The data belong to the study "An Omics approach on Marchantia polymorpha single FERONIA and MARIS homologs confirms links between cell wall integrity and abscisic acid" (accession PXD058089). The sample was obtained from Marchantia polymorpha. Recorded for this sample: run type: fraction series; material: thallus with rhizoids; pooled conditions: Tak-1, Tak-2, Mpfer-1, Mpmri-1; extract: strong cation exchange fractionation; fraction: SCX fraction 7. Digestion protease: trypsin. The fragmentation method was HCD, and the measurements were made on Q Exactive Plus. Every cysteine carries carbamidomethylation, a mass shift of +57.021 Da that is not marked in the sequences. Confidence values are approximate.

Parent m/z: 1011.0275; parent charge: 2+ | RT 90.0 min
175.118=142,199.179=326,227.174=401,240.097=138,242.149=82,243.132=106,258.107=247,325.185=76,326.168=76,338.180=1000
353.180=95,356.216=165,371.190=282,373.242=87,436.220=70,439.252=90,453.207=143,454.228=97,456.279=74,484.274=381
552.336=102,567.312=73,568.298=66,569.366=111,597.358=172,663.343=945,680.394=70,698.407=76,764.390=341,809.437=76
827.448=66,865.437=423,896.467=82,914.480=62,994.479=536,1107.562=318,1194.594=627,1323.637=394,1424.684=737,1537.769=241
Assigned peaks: y1 +R = 175.12 | y2 +Y = 338.18 | y3 +D = 453.21 | y5 +PI = 663.34 | y6 +T = 764.39 | y7 +T = 865.44 | y8 +E = 994.48 | y9 +L = 1107.56 | y10 +S = 1194.59 | y11 +E = 1323.64 | y12 +T = 1424.68 | y13 +L = 1537.77 | b2 +LL = 227.17 | b3 +E = 356.22 | b4 +Q = 484.27 | b5 +L = 597.36 | b6 +T = 698.41 | b7 +E = 827.45 | b8 +S = 914.48 | b6-H2O = 680.39 | b7-H2O = 809.44 | b8-H2O = 896.47 | a2 = 199.18 | a4 = 456.28 | a5 = 569.37 | int(EQ-H2O) = 240.10 | int(QL) = 242.15 | int(LE) = 243.13 | int(EQ) = 258.11 | int(PID) = 326.17 | int(LEQ-H2O) = 353.18 | int(LEQ) = 371.19
Ranking:
#1 LLEQLTESLETTPIDYR 99%
Elemental formula: C89H145N21O32 | Calculated mass: 2020.0365 Da | Mass error: +2.0 ppm | Matched intensity: 93% | Protein match: Histidine-containing phosphotransfer protein (AXG93_2752s2180, A0A176VV06) | Protein positions: 167-183 | Precursor neutral mass: 2020.040 Da | Order taken from the database: P13-I14